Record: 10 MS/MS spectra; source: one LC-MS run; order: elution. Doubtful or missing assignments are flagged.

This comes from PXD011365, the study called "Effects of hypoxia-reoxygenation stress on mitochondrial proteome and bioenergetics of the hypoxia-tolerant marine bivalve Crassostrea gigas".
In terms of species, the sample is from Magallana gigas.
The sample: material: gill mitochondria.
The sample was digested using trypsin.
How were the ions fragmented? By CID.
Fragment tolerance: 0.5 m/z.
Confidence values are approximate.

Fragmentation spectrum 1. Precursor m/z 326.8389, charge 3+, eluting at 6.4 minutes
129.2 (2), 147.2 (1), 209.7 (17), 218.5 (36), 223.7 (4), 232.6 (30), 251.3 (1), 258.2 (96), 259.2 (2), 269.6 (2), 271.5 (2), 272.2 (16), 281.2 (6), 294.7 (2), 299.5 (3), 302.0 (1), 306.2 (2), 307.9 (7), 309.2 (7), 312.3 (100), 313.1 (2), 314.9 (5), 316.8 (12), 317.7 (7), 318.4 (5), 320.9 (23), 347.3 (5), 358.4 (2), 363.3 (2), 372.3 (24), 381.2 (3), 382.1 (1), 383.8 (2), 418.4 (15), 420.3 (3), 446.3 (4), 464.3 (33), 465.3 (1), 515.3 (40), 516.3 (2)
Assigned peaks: {"y5^2": 258.2, "y5": 515.3, "y2": 218.5, "b5": 464.3, "b5^2": 232.6, "b8-18^2": 372.3, "precursor-18^3": 320.9, "y4^2": 209.7, "b6-18^2": 272.2, "y4": 418.4, "b7^2": 316.8, "b6^2": 281.2, "y3": 347.3, "b5-18": 446.3, "b8^2": 381.2, "b4": 363.3, "y5 iso1": 516.3, "b5 iso1": 465.3}
Peptide candidates: {"GHAPTPAEAK": "99%"}
Modifications: none
Formula: C42H67N13O14
Calculated mass: 977.4930 Da
Species: Magallana gigas
Specificity: one end was not made by the enzyme

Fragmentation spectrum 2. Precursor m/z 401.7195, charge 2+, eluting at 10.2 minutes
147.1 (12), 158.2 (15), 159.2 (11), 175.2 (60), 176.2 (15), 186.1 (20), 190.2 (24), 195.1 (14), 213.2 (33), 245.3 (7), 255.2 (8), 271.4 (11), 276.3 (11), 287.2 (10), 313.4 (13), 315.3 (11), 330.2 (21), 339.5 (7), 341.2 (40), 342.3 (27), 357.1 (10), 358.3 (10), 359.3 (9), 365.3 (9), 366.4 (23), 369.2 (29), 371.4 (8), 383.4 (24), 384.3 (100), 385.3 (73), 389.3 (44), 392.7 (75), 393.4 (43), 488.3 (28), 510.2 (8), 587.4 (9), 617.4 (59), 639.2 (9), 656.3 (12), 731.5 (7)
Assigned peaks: {"precursor-18^2": 392.7, "y5": 617.4, "y3": 389.3, "y4": 488.3, "b2": 186.1, "a2": 158.2, "y1": 147.1, "b6": 656.3, "a3": 287.2, "b5-17": 510.2}
Peptide candidates: {"NAEVIEK": "70%", "ANEVLEK": "10%"}

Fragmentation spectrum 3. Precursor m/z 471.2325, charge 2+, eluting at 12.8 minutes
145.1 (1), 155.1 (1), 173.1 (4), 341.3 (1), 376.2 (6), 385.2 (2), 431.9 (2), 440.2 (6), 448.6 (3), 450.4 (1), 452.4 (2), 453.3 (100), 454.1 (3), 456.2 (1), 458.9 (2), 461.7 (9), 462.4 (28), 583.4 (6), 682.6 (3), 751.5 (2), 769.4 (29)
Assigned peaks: {"y7": 769.4, "precursor-18^2": 462.4, "y7-18^2": 376.2, "y5": 583.4, "b2": 173.1, "y6": 682.6, "y7-18": 751.5, "b4-18": 341.3, "b2-18": 155.1, "a2": 145.1}
Peptide candidates: {"ATSVDASYK": "80%"}

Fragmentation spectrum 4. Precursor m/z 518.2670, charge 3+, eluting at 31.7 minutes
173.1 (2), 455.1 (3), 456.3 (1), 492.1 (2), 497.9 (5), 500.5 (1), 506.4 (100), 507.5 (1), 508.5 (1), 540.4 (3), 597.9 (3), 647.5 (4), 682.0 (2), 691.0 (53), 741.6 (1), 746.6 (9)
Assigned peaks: {"y13^2": 691.0, "y12^2": 647.5, "y10^2": 540.4, "y11^2": 597.9, "y13-18^2": 682.0, "b2": 173.1}
Peptide candidates: {"ATSVDASYKDSLPAK": "90%"}
Modifications: none
Formula: C67H109N17O25
Calculated mass: 1551.7781 Da
Specificity: one end was not made by the enzyme

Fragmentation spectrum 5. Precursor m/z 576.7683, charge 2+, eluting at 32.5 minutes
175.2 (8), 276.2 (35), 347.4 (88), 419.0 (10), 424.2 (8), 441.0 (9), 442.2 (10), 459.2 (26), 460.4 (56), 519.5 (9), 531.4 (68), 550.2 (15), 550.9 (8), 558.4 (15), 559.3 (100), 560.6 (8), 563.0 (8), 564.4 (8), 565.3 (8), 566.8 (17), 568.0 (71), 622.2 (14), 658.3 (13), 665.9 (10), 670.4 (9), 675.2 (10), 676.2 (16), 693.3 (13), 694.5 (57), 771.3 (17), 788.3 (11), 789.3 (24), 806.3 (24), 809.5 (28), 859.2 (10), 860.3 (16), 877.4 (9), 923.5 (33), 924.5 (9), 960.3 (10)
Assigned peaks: {"y3": 347.4, "precursor-18^2": 568.0, "y5": 531.4, "y6": 694.5, "y4": 460.4, "y2": 276.2, "y8": 923.5, "y7": 809.5, "b4": 459.2, "b7-17": 789.3, "b7": 806.3, "b8-17": 860.3, "b6-17": 676.2, "b5": 622.2, "b6": 693.3, "b7-18": 788.3, "b4-17": 442.2, "y8 iso1": 924.5, "b8": 877.4, "y9^2": 519.5, "y1": 175.2}
Peptide candidates: {"N[Deamidated]NNDYALATR": "80%", "NN[Deamidated]NDYALATR": "15%"}

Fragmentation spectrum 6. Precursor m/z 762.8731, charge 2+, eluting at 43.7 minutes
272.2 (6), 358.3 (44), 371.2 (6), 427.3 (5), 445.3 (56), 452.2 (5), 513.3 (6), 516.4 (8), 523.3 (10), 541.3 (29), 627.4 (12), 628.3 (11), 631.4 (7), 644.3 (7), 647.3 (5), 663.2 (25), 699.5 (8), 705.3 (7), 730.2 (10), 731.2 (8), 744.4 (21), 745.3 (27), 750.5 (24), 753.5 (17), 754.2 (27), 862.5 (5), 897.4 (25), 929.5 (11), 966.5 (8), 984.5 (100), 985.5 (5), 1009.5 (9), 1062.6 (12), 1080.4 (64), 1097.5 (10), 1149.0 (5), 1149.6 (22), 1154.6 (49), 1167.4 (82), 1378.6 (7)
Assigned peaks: {"y9": 984.5, "b12": 1167.4, "b11": 1080.4, "y4": 445.3, "y11": 1154.6, "y3": 358.3, "b6": 541.3, "precursor-18^2": 754.2, "y8": 897.4, "y13^2 or y6": 663.2, "y7": 750.5, "b12-18": 1149.6, "b11-18": 1062.6, "y12^2": 627.4, "b6-18": 523.3, "y10": 1097.5, "b10": 1009.5, "y5": 516.4, "y9-18": 966.5, "b14": 1378.6, "a6": 513.3, "b4": 371.2, "b3": 272.2, "b9": 862.5, "y9 iso1": 985.5, "y4-18": 427.3}
Peptide candidates: {"AEAVGISFSM[Oxidation]ASPNK": "99%"}
Modifications: oxidation on M10
Formula: C65H105N17O23S
Calculated mass: 1523.7290 Da
Species: Magallana gigas
Specificity: one end was not made by the enzyme

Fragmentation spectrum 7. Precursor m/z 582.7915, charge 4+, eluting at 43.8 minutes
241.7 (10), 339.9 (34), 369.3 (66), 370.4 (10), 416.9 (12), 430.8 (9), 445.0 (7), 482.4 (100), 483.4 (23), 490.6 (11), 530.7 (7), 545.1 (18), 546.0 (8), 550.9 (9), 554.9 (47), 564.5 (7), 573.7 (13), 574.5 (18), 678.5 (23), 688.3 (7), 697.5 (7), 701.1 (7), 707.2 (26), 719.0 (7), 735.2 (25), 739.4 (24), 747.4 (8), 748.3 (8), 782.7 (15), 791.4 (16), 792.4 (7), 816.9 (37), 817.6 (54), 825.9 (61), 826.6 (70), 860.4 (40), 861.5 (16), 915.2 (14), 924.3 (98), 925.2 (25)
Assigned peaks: {"y4": 482.4, "b16^2": 924.3, "y3": 369.3, "b14^2": 825.9, "b7": 860.4, "y6^2": 339.9, "y13^2": 735.2, "y19^3": 739.4, "y6": 678.5, "y4 iso1": 483.4, "b7 iso1": 861.5, "b13^2": 782.7, "b16-18^2": 915.2, "y13^3": 490.6, "y3 iso1": 370.4, "y4^2": 241.7, "b7^2": 430.8, "y7-18": 747.4, "y5-17": 564.5, "b6": 697.5, "b19^3": 719.0}
Peptide candidates: {"LPGHEYYPGKEEYSPVIGHR": "99%"}
Modifications: none
Formula: C107H154N28O31
Calculated mass: 2327.1335 Da
Specificity: one end was not made by the enzyme

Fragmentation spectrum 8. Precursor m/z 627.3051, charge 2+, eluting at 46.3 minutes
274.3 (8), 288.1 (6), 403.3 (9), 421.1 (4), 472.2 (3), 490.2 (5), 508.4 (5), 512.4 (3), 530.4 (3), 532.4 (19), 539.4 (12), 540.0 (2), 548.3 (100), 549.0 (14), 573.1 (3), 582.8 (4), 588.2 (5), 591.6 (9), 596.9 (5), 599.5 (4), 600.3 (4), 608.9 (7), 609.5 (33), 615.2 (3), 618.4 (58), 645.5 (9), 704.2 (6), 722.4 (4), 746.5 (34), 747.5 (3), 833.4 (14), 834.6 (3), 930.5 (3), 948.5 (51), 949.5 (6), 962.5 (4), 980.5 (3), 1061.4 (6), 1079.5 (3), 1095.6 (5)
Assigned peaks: {"y9^2": 548.3, "precursor-18^2": 618.4, "y8": 948.5, "y6": 746.5, "b6": 609.5, "y4": 532.4, "y7 or b8-18": 833.4, "y9-18^2": 539.4, "y5": 645.5, "y3": 403.3, "y2": 274.3, "y8 iso1": 949.5, "b3-18": 288.1, "y9": 1095.6, "b5-18": 490.2, "b5": 508.4, "b9-18": 962.5, "b4": 421.1, "b7": 722.4, "y6 iso1": 747.5, "y8-18": 930.5, "b10": 1079.5, "b9": 980.5}
Peptide candidates: {"ASFN[Deamidated]STLEEVR": "99%"}
Modifications: deamidation on N4
Formula: C53H84N14O21
Calculated mass: 1252.5935 Da

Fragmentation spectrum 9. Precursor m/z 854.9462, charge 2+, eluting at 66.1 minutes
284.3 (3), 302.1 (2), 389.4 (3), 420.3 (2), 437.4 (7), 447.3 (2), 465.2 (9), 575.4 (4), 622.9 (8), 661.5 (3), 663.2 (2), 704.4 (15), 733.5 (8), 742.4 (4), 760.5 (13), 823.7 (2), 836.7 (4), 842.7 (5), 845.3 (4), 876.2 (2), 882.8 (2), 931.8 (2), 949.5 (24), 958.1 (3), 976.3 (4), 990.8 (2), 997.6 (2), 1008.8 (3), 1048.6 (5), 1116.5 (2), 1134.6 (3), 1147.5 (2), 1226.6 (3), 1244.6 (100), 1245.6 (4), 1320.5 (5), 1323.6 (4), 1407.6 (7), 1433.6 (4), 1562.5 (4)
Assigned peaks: {"y11": 1244.6, "y8": 949.5, "y12^2": 704.4, "b7": 760.5, "b4": 465.2, "y6": 733.5, "y11^2": 622.9, "y12": 1407.6, "a4": 437.4, "y9": 1048.6, "b12": 1320.5, "b9": 976.3, "y7-17": 845.3, "b7-18": 742.4, "b13": 1433.6, "y11 iso1": 1245.6, "y4": 575.4, "b14": 1562.5, "b11": 1134.6, "b3-18": 284.3, "y11-18": 1226.6, "b6": 661.5, "y3": 389.4, "y10": 1147.5, "b3": 302.1, "b4-18": 447.3, "b11-18": 1116.5}
Peptide candidates: {"TSLYPVVSEGTWLEK": "99%"}
Modifications: none
Formula: C79H121N17O25
Calculated mass: 1707.8720 Da
Specificity: one end was not made by the enzyme

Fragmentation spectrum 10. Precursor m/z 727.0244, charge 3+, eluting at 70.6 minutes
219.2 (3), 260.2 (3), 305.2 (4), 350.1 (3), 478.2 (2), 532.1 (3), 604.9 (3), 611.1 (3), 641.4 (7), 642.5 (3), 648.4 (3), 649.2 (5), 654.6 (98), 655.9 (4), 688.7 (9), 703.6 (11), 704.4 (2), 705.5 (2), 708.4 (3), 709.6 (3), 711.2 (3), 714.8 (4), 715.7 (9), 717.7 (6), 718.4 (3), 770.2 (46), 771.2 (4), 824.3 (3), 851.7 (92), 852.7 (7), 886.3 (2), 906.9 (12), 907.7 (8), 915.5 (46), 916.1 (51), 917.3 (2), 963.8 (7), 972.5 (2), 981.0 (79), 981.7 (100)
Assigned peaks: {"y17^3": 654.6, "y15^2": 851.7, "y17^2": 981.0, "y16^2": 915.5, "y14^2": 770.2, "y16-17^2 or y16-18^2": 906.9, "y18^3": 703.6, "y13^2": 688.7, "b5": 641.4, "b2": 219.2, "b3": 350.1, "b14^2": 824.3, "b4": 478.2}
Peptide candidates: {"AFMQYYDVVMGVN[Deamidated]KGNLTK": "55%", "AFMQYYDVVMGVNKGN[Deamidated]LTK": "20%"}